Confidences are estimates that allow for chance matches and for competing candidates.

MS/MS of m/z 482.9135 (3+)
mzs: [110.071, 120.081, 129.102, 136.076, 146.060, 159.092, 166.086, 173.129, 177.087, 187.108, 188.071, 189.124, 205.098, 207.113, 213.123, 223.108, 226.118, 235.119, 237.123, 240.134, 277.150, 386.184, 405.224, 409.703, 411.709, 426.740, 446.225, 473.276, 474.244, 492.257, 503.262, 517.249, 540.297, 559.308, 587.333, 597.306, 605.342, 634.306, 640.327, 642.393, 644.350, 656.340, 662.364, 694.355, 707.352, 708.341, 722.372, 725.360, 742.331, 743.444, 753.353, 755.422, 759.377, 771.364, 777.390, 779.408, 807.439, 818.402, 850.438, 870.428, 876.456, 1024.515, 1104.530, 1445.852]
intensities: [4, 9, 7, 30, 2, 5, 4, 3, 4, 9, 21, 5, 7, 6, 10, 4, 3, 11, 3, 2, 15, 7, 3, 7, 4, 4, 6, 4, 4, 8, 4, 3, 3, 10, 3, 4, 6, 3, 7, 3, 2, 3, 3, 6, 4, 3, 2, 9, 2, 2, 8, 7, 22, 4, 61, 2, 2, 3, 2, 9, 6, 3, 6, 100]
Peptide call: KTSELYQKTYW
Posterior probability: 0.99
Theoretical neutral mass: 1445.7191 Da
Matched intensity: 21%
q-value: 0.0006
Protein's organism: Homo sapiens
Order not fixed by the main ion series: K1-S3, K8-T9
Assigned peaks:
| m/z | ion |
|---|---|
| 136.076 | immonium Y |
| 213.123 | b2-NH3 |
| 559.308 | b5 |
| 725.360 | y5 |
| 870.428 | y6-H2O |
| 492.257 | y7-H2O++ |
| 205.098 | y1 |
| 446.225 | b4 |
| 159.092 | b3++ |
| 597.306 | y4 |
| 707.352 | y5-H2O |
| 708.341 | y5-NH3 |
| 540.297 | b9++ |
| 722.372 | b6 |
| 850.438 | b7 |

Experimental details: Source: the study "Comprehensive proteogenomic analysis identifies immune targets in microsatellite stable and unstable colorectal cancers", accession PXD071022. The origin of the sample is Homo sapiens. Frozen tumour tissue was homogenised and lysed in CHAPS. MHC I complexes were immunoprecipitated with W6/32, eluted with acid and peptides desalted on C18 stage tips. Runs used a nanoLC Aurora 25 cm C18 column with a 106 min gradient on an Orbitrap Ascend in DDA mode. The sample: material: primary tumor tissue (colon); clinical group: colorectal adenocarcinoma; extract: HLA class I peptides (W6/32 immunoprecipitation). Protease digestion: not performed. What were the spectra measured on? Orbitrap Ascend.